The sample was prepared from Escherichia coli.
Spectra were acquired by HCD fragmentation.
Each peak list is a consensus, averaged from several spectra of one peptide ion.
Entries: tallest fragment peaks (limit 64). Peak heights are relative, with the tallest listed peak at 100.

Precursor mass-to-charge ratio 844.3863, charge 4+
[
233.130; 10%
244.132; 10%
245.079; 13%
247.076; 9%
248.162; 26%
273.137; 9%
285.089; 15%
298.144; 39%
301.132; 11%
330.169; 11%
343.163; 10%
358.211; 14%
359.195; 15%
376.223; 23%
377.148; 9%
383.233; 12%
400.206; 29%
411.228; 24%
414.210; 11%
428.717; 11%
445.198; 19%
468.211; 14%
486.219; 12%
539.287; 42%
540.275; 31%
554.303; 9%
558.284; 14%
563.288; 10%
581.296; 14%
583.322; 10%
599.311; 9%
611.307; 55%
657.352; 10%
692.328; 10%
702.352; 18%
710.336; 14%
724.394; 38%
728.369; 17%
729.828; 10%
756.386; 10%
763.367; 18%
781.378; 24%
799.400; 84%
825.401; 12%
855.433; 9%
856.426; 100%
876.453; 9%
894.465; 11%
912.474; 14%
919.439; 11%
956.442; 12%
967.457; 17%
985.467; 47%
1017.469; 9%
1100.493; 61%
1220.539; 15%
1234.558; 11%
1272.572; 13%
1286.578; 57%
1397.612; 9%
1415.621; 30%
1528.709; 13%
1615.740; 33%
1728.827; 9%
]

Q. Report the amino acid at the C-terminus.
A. Lysine, symbol K.

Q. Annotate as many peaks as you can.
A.
856.426: y7+
1100.493: y9+
1286.578: y10+
611.307: int PEAIEA
985.467: y8+
539.287: y4+
298.144: int PEA
1615.740: y13+
540.275: int PEAIE
1415.621: y11+
400.206: y6++
248.162: y2+
411.228: int PEAI
781.378: b8-H2O+
376.223: y3+
702.352: y5+
967.457: y8-H2O+
359.195: y3-NH3+
912.474: b9+
358.211: y3-H2O+
581.296: b6-H2O+
710.336: b7-H2O+
468.211: b5-H2O+
245.079: int DE
1528.709: y12+
486.219: b5+
330.169: int SLE
414.210: int NWL
428.717: y7++
301.132: int NW
894.465: b9-H2O+
343.163: y5-NH3++
1728.827: y14+
599.311: b6+
1397.612: y11-H2O+
273.137: int NW-CO
247.076: int MD

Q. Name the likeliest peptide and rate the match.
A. STPEAIEAIMDGMNWLSLEWDEGPYYQTK
Confidence: near certain, 99%

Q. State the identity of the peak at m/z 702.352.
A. Ion y5+ is the peak at m/z 702.352: the last 5 residues (YYQTK), charge 1+.

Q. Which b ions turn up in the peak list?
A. b5, b6 and b9.

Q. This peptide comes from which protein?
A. Glutamate--tRNA ligase (gltX, P04805), residues 49 to 77.